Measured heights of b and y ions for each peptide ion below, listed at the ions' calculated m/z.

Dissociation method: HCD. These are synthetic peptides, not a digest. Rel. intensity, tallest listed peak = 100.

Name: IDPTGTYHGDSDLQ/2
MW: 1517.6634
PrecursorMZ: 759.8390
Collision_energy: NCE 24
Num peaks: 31
147.076 28 y1
229.118 10 b2
260.160 7 y2
326.171 1 b3
375.187 1 y3
427.219 1 b4
462.219 1 y4
484.240 1 b5
572.749 5 b11^2+
577.246 1 y5
585.288 1 b6
597.257 1 y11^2+
630.262 4 b12^2+
634.268 2 y6
645.784 100 y12^2+
686.804 3 b13^2+
703.297 7 y13^2+
748.351 1 b7
771.327 3 y7
885.410 1 b8
934.390 2 y8
942.432 1 b9
1035.438 1 y9
1057.458 1 b10
1092.459 6 y10
1144.491 10 b11
1193.507 3 y11
1259.517 8 b12
1290.560 12 y12
1372.602 12 b13
1405.587 2 y13

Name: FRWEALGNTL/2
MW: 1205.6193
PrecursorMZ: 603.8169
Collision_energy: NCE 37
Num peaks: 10
132.102 28 y1
233.150 39 y2
304.177 23 b2
490.256 5 b3
619.299 68 b4
690.336 96 b5
803.420 54 b6
860.441 72 b7
974.484 100 b8
1075.532 5 b9

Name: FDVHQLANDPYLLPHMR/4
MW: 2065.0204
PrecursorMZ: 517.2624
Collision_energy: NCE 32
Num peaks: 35
175.119 7 y1
222.113 4 y3^2+
263.103 5 b2
270.639 19 y4^2+
306.159 5 y2
314.148 4 b5^2+
327.181 4 y5^2+
342.857 14 y8^3+
370.690 2 b6^2+
381.199 1 y9^3+
383.723 2 y6^2+
406.208 1 b7^2+
443.218 7 y3
463.230 1 b8^2+
465.255 4 y7^2+
499.230 6 b4
513.781 23 y8^2+
520.743 9 b9^2+
540.271 100 y4
569.270 4 b10^2+
571.295 1 y9^2+
627.289 14 b5
650.801 1 b11^2+
653.355 32 y5
663.835 1 y11^2+
740.373 11 b6
766.439 29 y6
811.410 8 b7
812.412 4 b14^2+
925.453 3 b8
929.503 10 y7
1026.555 6 y8
1040.480 8 b9
1137.532 1 b10
1300.596 2 b11

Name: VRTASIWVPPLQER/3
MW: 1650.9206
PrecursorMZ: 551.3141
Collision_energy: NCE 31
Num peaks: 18
175.119 2 y1
256.177 1 b2
321.682 11 y5^2+
370.208 70 y6^2+
407.732 6 b7^2+
432.220 2 y3
457.266 1 b8^2+
505.793 1 b9^2+
515.294 3 b5
545.304 4 y4
628.378 31 b6
642.357 31 y5
739.410 100 y6
739.412 100 b13^2+
814.457 49 b7
838.478 5 y7
913.525 26 b8
1024.557 1 y8

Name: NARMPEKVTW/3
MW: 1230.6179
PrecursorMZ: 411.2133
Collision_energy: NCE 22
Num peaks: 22
171.598 10 b3^2+
186.087 6 b2
205.097 39 y1
237.118 5 b4^2+
285.644 1 b5^2+
306.145 18 y2
342.188 30 b3
350.166 1 b6^2+
380.205 27 y6^2+
405.213 13 y3
445.726 2 y7^2+
463.747 9 b8^2+
473.229 16 b4
514.271 24 b9^2+
523.776 63 y8^2+
533.308 23 y4
559.295 100 y9^2+
662.351 15 y5
699.324 5 b6
759.404 53 y6
827.419 2 b7
890.444 1 y7

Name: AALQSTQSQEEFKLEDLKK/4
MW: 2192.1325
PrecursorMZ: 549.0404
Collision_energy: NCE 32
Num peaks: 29
143.081 43 b2
147.113 31 y1
194.650 4 y3^2+
256.166 24 b3
275.208 18 y2
384.224 21 b4
388.292 33 y3
437.274 5 y7^2+
471.256 11 b5
498.600 5 y12^3+
503.319 12 y4
510.808 20 y8^2+
541.286 2 y13^3+
572.304 5 b6
574.968 3 y14^3+
575.329 13 y9^2+
632.361 17 y5
639.851 52 y10^2+
700.362 5 b7
703.880 20 y11^2+
745.445 24 y6
747.396 100 y12^2+
811.425 24 y13^2+
861.949 11 y14^2+
873.540 10 y7
905.465 27 y15^2+
1020.609 9 y8
1149.651 4 y9
1278.694 4 y10

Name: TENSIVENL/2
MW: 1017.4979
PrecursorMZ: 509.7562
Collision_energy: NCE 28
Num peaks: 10
132.102 100 y1
231.098 30 b2
246.145 69 y2
345.140 13 b3
375.187 8 y3
432.173 35 b4
474.256 15 y4
545.257 30 b5
644.325 26 b6
773.368 19 b7

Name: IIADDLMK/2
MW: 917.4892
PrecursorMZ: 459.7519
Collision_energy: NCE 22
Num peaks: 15
147.113 1 y1
227.175 27 b2
278.153 1 y2
298.213 1 b3
346.668 1 y6^2+
391.237 1 y3
403.210 2 y7^2+
413.239 1 b4
506.264 2 y4
528.266 1 b5
621.291 4 y5
641.350 1 b6
692.328 100 y6
772.391 1 b7
805.412 16 y7

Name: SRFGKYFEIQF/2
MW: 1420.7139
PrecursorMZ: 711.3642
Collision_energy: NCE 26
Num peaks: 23
166.086 7 y1
244.140 8 b2
294.145 47 y2
370.198 1 b6^2+
391.209 3 b3
407.229 12 y3
443.732 3 b7^2+
448.230 5 b4
508.253 23 b8^2+
536.271 4 y4
564.795 45 b9^2+
576.325 19 b5
628.825 100 b10^2+
683.340 5 y5
739.389 16 b6
846.403 2 y6
886.457 20 b7
974.498 1 y7
1015.500 57 b8
1031.520 1 y8
1128.584 75 b9
1178.588 3 y9
1256.642 3 b10

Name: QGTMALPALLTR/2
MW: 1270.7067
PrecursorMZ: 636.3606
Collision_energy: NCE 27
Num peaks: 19
175.119 1 y1
186.087 6 b2
276.167 2 y2
287.135 8 b3
335.716 4 y6^2+
389.251 3 y3
392.258 1 y7^2+
418.175 2 b4
489.213 3 b5
502.335 2 y4
573.372 2 y5
602.297 4 b6
670.425 100 y6
783.509 29 y7
854.546 26 y8
883.471 1 b9
985.586 16 y9
1086.634 8 y10
1143.655 4 y11

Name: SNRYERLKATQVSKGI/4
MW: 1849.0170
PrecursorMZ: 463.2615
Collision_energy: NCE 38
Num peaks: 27
132.102 43 y1
159.113 3 y3^2+
189.123 27 y2
202.082 9 b2
252.163 2 y5^2+
317.218 52 y3
358.183 19 b3
373.540 16 b9^3+
402.235 2 y8^2+
403.699 66 b6^2+
404.250 84 y4
407.223 12 b10^3+
460.241 45 b7^2+
503.319 30 y5
511.943 4 b13^3+
521.247 6 b4
524.288 100 b8^2+
559.807 29 b9^2+
573.648 9 b15^3+
588.336 24 y15^3+
610.331 27 b10^2+
631.377 5 y6
650.289 15 b5
674.360 51 b11^2+
723.894 13 b12^2+
767.410 15 b13^2+
919.474 6 b7